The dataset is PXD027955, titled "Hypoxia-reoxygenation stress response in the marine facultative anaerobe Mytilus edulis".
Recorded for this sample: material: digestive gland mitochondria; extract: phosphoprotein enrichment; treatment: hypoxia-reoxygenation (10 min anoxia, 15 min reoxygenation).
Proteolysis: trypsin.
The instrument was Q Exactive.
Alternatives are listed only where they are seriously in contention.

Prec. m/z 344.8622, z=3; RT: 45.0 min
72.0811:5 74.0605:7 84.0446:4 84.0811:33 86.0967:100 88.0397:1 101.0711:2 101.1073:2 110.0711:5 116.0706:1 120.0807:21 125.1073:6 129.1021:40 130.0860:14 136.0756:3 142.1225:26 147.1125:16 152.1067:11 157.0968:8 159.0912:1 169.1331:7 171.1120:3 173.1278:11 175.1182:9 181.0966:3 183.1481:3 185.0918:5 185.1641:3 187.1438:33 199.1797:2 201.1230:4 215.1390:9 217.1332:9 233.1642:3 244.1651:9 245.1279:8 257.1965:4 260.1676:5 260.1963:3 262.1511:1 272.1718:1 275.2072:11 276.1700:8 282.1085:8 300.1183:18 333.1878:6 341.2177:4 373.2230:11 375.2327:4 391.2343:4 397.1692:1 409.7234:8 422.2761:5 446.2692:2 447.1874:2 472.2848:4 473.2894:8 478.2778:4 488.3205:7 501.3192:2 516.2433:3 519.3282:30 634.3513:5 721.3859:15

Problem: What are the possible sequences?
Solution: LTPSDPFKK
Conf.: firm, 99%

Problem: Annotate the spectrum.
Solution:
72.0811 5 ?
74.0605 7 y1^2
84.0446 4 ?
84.0811 33 immonium K-NH3
86.0967 100 immonium L/I
88.0397 1 immonium D
101.0711 2 ?
101.1073 2 immonium K
110.0711 5 ?
116.0706 1 ?
120.0807 21 immonium F
125.1073 6 ?
129.1021 40 y1-H2O
130.0860 14 y1-NH3
136.0756 3 ?
142.1225 26 ?
147.1125 16 y1
152.1067 11 ?
157.0968 8 internal-PS-CO
159.0912 1 ?
169.1331 7 ?
171.1120 3 ?
173.1278 11 ?
175.1182 9 ?
181.0966 3 ?
183.1481 3 ?
185.0918 5 internal-PS
185.1641 3 ?
187.1438 33 a2
199.1797 2 ?
201.1230 4 ?
215.1390 9 b2
217.1332 9 internal-PF-CO
233.1642 3 ?
244.1651 9 ?
245.1279 8 internal-PF
257.1965 4 y2-H2O
260.1676 5 y4^2
260.1963 3 ?
262.1511 1 ?
272.1718 1 ?
275.2072 11 y2
276.1700 8 internal-FK
282.1085 8 internal-PSD-H2O
300.1183 18 internal-PSD
333.1878 6 ?
341.2177 4 ?
373.2230 11 internal-PFK
375.2327 4 ?
391.2343 4 ?
397.1692 1 internal-PSDP
409.7234 8 y7^2
422.2761 5 y3
446.2692 2 ?
447.1874 2 internal-SDPF
472.2848 4 ?
473.2894 8 ?
478.2778 4 ?
488.3205 7 ?
501.3192 2 y4-H2O
516.2433 3 ?
519.3282 30 y4
634.3513 5 y5
721.3859 15 y6

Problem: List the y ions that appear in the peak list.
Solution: y1, y2, y3, y4, y5, y6 and y7.

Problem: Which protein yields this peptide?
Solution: Glutathione S-transferase omega (MEDL_40796, A0A8S3TAG4), residues 112 to 120; number of other genes with the same peptide: 1.

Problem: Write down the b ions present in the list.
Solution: b2.